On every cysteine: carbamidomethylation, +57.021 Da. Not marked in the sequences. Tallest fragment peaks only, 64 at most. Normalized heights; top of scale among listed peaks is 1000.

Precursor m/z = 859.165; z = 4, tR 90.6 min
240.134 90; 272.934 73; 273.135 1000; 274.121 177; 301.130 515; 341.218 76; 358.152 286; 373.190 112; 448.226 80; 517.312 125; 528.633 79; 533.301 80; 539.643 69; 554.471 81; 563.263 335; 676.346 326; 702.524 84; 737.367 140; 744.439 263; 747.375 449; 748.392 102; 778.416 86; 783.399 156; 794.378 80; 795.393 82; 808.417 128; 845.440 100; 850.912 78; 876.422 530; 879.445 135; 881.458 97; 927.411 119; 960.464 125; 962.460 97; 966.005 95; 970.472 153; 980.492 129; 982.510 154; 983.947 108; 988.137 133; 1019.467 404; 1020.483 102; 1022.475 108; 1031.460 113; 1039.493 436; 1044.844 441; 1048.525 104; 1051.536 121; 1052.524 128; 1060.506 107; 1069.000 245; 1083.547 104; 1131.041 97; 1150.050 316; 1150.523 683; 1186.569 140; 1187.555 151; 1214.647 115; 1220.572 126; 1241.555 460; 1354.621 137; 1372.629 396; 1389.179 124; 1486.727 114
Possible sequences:
#1 NWGLSVYADKPETTKEQLGEFYEALDCLR with an M+1 precursor | very likely, 90%
Mods: only the fixed ones | Chemical formula: C153H230N38O50S | Bonds covered: 12 of 28 | Organism: Homo sapiens | Order not shown by the fragments: N1-W2, S5-K10, P11-L18, G19-E20, C27-R29
Peak identities: a2 273.135, internal-CL 274.121, b2 301.130, b3 358.152, y3 448.226, y4 563.263, y5 676.346, y6 747.375, y7 876.422, y25 3+ 988.137, y8-NH3 1022.475, y8 1039.493, y27 3+ 1044.844, y19 2+ 1150.050, y9 1186.569, y11-H2O 1354.621, y11 1372.629

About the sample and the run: Sample from Homo sapiens. The sample: material: lung tissue; clinical group: lung adenocarcinoma tumor; method: nanoLC-MS/MS, Q Exactive Plus, data-dependent, label-free. Enzyme used for proteolysis: trypsin. Fragmentation type: HCD.